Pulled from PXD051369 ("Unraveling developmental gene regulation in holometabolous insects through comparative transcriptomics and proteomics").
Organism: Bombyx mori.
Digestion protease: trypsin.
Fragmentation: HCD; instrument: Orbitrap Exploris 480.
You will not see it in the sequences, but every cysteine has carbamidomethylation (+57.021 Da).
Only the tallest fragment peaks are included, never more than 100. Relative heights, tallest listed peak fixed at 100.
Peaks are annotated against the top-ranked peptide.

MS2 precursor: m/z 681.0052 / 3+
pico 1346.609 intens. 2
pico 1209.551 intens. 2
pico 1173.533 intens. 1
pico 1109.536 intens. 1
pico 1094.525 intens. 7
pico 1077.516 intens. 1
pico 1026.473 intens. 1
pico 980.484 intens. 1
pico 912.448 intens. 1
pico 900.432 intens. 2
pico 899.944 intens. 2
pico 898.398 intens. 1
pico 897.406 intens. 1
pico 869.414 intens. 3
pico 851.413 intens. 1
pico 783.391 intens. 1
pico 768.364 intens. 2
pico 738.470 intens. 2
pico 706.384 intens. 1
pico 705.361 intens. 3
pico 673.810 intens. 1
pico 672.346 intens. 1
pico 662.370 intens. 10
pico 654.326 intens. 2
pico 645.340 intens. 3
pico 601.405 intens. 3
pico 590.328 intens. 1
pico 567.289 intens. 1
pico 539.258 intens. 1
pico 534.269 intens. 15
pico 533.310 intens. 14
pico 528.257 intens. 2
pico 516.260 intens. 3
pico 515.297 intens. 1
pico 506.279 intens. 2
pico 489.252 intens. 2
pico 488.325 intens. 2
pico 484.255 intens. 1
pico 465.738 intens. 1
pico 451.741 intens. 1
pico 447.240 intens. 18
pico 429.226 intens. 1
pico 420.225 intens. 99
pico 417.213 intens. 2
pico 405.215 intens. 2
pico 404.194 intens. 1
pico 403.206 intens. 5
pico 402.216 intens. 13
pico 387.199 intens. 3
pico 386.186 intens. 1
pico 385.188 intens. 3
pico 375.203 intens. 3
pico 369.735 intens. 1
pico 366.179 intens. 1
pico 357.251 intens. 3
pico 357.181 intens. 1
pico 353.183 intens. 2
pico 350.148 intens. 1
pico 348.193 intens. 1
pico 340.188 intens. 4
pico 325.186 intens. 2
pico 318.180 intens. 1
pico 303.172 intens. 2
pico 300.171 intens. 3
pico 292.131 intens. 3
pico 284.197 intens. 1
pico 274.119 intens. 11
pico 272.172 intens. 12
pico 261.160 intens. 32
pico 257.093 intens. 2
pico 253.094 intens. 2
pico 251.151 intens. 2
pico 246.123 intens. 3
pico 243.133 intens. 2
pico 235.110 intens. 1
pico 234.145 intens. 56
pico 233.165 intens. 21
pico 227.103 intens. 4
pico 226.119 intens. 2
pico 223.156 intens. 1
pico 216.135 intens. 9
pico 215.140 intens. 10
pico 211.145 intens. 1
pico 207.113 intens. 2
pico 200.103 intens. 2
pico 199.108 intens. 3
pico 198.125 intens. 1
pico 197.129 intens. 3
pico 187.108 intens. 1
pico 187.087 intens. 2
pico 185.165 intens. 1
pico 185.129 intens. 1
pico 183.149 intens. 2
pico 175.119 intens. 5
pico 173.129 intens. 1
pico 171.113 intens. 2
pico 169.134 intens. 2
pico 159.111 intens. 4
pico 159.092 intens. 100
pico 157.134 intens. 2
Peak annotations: 175.12: y1, 567.29: y4, 654.33: y5, 768.36: y6, 869.41: y7, 1094.53: y9, 1209.55: y10, 1346.61: y11, 673.81: y11 2+, 851.41: y14 2+, 899.94: y15 2+, 243.13: b2, 340.19: b3, 539.26: y9-NH3 2+, 215.14: a2
Possible identities:
- EIPEIIHDPQTNSTYQR, highly likely, 90%
Precursor mass error: +1.2 ppm
Cleavages seen: 10 of 16
Precursor neutral mass: 2039.994 Da
Order not fixed by the main ion series: E1-I2, E4-I6, P9-Q10, T14-Q16